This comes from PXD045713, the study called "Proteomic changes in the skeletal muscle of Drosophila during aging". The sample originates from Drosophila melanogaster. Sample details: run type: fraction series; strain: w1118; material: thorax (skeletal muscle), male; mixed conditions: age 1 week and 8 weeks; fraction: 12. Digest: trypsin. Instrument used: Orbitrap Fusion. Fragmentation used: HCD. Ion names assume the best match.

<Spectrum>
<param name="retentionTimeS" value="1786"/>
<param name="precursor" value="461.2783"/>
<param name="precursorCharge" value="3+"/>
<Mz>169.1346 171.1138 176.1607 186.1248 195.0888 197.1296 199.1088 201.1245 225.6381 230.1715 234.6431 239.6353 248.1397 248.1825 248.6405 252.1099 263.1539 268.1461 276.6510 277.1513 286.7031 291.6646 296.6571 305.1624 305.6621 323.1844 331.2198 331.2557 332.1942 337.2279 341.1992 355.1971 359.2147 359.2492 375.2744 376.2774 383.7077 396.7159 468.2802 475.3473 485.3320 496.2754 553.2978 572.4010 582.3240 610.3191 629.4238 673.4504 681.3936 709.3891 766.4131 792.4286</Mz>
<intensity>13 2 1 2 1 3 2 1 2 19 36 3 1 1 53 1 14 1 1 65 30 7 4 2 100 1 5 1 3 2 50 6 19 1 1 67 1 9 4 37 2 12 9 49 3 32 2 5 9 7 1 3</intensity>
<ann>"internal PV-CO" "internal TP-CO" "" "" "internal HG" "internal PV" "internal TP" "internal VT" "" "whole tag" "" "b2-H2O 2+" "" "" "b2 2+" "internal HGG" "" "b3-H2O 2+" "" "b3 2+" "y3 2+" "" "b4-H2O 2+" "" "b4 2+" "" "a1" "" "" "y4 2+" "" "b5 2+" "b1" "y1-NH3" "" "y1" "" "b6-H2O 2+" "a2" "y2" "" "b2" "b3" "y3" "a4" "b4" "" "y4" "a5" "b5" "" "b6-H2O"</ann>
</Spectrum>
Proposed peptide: [TMT6plex]-EHGGVTPVK[TMT6plex] (confidence 99%)
Mods: a TMT 6/10/11-plex tag on the N-terminus and a TMT 6/10/11-plex tag on K9
Calculated monoisotopic mass: 1380.8131 Da
Mass error: -0.0 ppm
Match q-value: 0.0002
Protein: RH39096p (CtsK2, A1ZAU4)
Residues: 211-219
Species: Drosophila melanogaster
Measured neutral mass: 1380.813 Da